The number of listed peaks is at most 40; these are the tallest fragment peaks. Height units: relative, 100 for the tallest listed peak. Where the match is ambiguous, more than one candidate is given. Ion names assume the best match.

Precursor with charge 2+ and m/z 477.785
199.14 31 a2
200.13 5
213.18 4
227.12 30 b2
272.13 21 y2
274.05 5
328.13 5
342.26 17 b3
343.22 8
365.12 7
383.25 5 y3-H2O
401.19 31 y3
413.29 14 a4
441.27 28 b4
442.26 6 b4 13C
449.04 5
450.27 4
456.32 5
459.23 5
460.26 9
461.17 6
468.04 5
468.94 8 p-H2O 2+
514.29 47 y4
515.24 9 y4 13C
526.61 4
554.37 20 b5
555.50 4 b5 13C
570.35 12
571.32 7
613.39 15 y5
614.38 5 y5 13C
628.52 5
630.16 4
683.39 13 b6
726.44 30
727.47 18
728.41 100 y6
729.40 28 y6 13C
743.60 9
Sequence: LLDVLEPR
Chance of being right: 90%
Lower-ranked matches: LIDVIEPR 5%
Molecular formula: C43H75N11O13; Monoisotopic mass: 953.5546 Da; Neutral mass: 953.555 Da; Specificity: one end was not made by the enzyme; Stretches of unproven order: P7-R8

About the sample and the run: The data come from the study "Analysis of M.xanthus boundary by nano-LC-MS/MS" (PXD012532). This one is from Myxococcus xanthus DK 1622. Proteomics of Myxococcus xanthus colony boundaries formed between wild-type DK1622 and the incompatible immunity mutant ΔMXAN_0049 on agar plates. Cells from the boundary zone are compared with cells from non-boundary interaction zones (DK1622 against DK1622 and ΔMXAN_0049 against ΔMXAN_0049), with three biological replicates each. Experimental condition: strain: DK1622; material: colony cells from interaction zone; medium: CTT agar (1.5%); pairing: wild type with wild type (non-boundary); genotype: wild type. Digestion enzyme: trypsin. Instrument = LTQ Orbitrap Velos; fragmentation = CID. Fragment masses are of low resolution, good to about 0.5 m/z.